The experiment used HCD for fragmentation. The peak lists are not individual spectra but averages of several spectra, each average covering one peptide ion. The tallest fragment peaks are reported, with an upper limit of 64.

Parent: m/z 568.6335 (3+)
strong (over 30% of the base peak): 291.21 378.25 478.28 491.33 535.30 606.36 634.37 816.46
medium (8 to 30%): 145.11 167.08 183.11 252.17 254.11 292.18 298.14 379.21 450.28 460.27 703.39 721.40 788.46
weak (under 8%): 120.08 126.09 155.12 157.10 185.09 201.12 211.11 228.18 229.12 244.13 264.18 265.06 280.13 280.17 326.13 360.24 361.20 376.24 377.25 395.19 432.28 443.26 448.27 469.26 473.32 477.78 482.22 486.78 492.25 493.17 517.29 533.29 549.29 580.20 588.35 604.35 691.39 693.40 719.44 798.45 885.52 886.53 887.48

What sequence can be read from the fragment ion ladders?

Precursor (3+) at m/z 568.6335: neutral mass 1702.879 Da.

y ions in order from the C-terminus, measured from water plus a proton (19.018):
y1 291.21: +272.19 = K(+144.10)
y2 378.25: +87.04 = S
y3 491.33: +113.08 = L/I
y4 606.36: +115.03 = D
y5 719.44: +113.08 = L/I
Step from the final y ion to the whole peptide (MH+): 984.45 = residues not identified by this step

Here is the b series, read from the N-terminus and starting from a proton (1.007):
b1 292.18: +291.17 = F with the terminal +144.10
b2 379.21: +87.03 = S
b3 478.28: +99.07 = V
b4 535.30: +57.02 = G
b5 634.37: +99.07 = V
b6 721.40: +87.03 = S

Given the precursor mass, the b ion at 721.40 and the y ion at 719.44 break bonds that are 264.05 apart: residues not identified by this step

Reading, N- to C-terminus: [+144.1021]-FSVGVS<gap 264.05>LDLSK[+144.1021] (unresolved stretches are given as masses). Mass does not tell L from I, so L stands for either.

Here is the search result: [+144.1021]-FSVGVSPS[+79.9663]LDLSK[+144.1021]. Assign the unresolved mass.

- PS[+79.9663]: calculated 264.051, observed 264.05
The whole peptide comes to 1702.879 Da, against 1702.879 measured.

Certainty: 99%
Fragment matches:
120.08	Imm-F
145.11	whole tag
157.10	int(VG)
167.08	int(SP-H2O)
183.11	int(LS-H2O)
185.09	int(SP)
201.12	int(LS)
229.12	int(LD)
244.13	int(SVG)
264.18	a1
265.06	int(PS[+79.9663])
291.21	y1
292.18	b1
360.24	y2-H2O
361.20	b2-H2O
378.25	y2
379.21	b2
443.26	y7-H3PO4^2
450.28	a3
460.27	b3-H2O
473.32	y3-H2O
478.28	b3
491.33	y3
492.25	y7^2
493.17	int(PS[+79.9663]LD)
517.29	b4-H2O
535.30	b4
588.35	y4-H2O
606.36	y4
634.37	b5
693.40	a6
703.39	b6-H2O
719.44	y5
721.40	b6
788.46	y6-H3PO4
885.52	y7-H3PO4
886.53	y7-H3PO4+i
887.48	b8-H3PO4